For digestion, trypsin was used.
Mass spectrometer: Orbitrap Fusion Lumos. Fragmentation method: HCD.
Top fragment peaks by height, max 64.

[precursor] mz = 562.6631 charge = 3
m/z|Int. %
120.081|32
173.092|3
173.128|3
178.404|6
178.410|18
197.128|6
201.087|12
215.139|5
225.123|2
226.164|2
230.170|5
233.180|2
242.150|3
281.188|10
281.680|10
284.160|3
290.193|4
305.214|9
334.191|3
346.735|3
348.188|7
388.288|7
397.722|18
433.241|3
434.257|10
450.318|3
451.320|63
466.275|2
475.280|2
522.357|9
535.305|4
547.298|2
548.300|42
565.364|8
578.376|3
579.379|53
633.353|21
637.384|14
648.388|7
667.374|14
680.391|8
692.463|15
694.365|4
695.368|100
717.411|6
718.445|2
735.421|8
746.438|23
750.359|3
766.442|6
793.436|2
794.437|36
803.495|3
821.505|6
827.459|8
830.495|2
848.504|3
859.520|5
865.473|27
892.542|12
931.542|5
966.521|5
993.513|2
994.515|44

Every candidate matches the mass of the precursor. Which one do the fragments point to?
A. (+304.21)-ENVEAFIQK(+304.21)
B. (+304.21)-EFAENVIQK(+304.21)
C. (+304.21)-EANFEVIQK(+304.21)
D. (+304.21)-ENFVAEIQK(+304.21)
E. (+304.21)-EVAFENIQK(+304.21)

D
Series b and y, matched ions: 9 for A, 8 for B, 8 for C, 14 for D and 8 for E.

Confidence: near certain
What each peak is:
- b3, 695.368
- y1, 451.320
- y2, 579.379
- b6, 994.515
- b2, 548.300
- b4, 794.437
- imm. F, 120.081
- b5, 865.473
- y3, 692.463
- a3, 667.374
- int(AE), 201.087
- y5, 892.542
- y2-NH3 2+, 281.680
- b1, 434.257
- whole tag, 305.214
- y4, 821.505
- a4, 766.442
- a6, 966.521
- y2 2+, 290.193
- y4-H2O, 803.495
- int(AE-CO), 173.092
- int(IQ), 242.150
- y3 2+, 346.735
- y1 2+, 226.164
Probably co-isolated: (+304.21)-ETLSLTVDAK(+304.21), charge 3, m/z 562.34; its peaks: y2 522.357, b2 535.305, y3 637.384, b3 648.388, b4 735.421, b5 848.504